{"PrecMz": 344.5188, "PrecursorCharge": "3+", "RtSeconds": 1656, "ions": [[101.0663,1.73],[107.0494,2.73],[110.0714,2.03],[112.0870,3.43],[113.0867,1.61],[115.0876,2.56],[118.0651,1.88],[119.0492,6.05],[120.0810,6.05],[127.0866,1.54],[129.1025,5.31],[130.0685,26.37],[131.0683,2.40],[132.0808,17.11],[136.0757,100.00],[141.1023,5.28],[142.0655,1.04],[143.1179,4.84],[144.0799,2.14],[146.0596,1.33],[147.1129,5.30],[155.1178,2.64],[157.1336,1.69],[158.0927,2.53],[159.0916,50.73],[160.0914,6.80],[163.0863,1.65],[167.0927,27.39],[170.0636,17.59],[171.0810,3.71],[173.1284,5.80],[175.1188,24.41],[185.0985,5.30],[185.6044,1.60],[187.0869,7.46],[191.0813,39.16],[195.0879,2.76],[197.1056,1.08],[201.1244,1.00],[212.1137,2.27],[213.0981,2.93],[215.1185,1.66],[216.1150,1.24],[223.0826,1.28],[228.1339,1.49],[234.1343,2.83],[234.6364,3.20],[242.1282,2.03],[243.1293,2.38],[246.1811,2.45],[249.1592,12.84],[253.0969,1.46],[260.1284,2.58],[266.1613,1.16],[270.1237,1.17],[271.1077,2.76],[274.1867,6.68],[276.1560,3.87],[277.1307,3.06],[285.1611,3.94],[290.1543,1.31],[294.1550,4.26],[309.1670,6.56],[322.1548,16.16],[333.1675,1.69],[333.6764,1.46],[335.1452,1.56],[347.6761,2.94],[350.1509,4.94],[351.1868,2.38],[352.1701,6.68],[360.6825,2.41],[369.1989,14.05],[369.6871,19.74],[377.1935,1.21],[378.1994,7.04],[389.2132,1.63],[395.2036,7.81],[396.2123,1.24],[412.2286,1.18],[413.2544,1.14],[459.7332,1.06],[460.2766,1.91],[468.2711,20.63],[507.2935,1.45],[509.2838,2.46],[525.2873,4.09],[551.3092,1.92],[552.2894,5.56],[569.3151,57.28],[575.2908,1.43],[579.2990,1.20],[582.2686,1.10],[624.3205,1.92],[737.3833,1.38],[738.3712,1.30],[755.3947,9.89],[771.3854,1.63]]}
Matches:
#1 IYWTVH[+57.0215]R, favoured, 75%
Observed mass: 1030.535 Da
Peaks accounted for: 110.07 (Imm-H); 112.09 (Imm-R-NH3); 136.08 (Imm-Y); 158.09 (y1-NH3); 159.09 (Imm-W); 173.13 (internal TV-CO); 175.12 (y1); 201.12 (internal TV); 234.64 (y3(2+)); 249.16 (a2); 266.16 (internal VH[+57.0215]-CO); 276.16 (y4-H2O(2+)); 285.16 (y4(2+)); 294.16 (internal VH[+57.0215]); 322.15 (internal YW-CO); 350.15 (internal YW); 351.19 (y2-H2O); 352.17 (y2-NH3); 369.20 (y2); 369.69 (y5-NH3(2+)); 377.19 (internal TVH[+57.0215]-H2O); 378.20 (y5(2+)); 395.20 (internal TVH[+57.0215]); 459.73 (y6(2+)); 468.27 (y3); 551.31 (y4-H2O); 552.29 (y4-NH3); 569.32 (y4); 737.38 (y5-H2O); 738.37 (y5-NH3); 755.39 (y5)

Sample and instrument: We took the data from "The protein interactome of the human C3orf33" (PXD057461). The biological source of the sample is Homo sapiens. The study maps the protein interaction partners of the poorly characterised human protein C3orf33. U2OS cells stably expressing C3orf33 with an N-terminal or C-terminal 3xFlag tag were used for anti-Flag affinity purification followed by mass spectrometry. Digestion protease: trypsin. Spectra were acquired on Q Exactive.